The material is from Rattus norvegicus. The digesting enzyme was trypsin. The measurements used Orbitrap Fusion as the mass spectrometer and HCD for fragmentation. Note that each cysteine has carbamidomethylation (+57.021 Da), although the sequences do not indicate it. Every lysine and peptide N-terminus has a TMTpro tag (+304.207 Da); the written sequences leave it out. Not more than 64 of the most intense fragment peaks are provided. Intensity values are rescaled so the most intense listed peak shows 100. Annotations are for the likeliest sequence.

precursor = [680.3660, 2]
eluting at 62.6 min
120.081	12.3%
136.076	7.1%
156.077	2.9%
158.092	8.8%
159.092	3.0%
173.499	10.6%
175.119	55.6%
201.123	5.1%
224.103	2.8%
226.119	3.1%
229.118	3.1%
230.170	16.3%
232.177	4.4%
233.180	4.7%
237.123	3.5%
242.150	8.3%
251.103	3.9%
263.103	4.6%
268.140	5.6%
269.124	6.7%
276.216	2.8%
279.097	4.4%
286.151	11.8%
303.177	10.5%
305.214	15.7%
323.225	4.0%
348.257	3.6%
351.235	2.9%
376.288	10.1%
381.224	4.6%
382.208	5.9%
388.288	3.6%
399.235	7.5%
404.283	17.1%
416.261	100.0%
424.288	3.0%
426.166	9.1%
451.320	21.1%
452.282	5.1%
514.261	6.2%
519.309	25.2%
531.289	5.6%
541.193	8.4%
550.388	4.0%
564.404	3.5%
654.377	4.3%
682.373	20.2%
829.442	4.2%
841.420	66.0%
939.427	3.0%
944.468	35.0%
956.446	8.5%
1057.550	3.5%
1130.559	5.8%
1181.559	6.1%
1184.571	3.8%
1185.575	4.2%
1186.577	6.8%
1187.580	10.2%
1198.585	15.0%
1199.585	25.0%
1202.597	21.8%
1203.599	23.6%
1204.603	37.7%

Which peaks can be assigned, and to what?
175.119 -> y1; 303.177 -> y2; 416.261 -> y3; 531.289 -> y4; 841.420 -> y6; 956.446 -> y7; 404.283 -> b1; 519.309 -> b2; 682.373 -> b3; 829.442 -> b4; 944.468 -> b5; 1057.550 -> b6; 158.092 -> y1-NH3; 286.151 -> y2-NH3; 399.235 -> y3-NH3; 514.261 -> y4-NH3; 939.427 -> y7-NH3; 376.288 -> a1; 654.377 -> a3; 201.123 -> int. DL-CO; 229.118 -> int. DL; 242.150 -> int. LQ; 251.103 -> int. DY-CO; 263.103 -> int. FD; 279.097 -> int. DY; 426.166 -> int. DYF; 541.193 -> int. DYFD; 120.081 -> imm(F); 136.076 -> imm(Y); 305.214 -> tag ion

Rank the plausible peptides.
VDYFDLQR - secure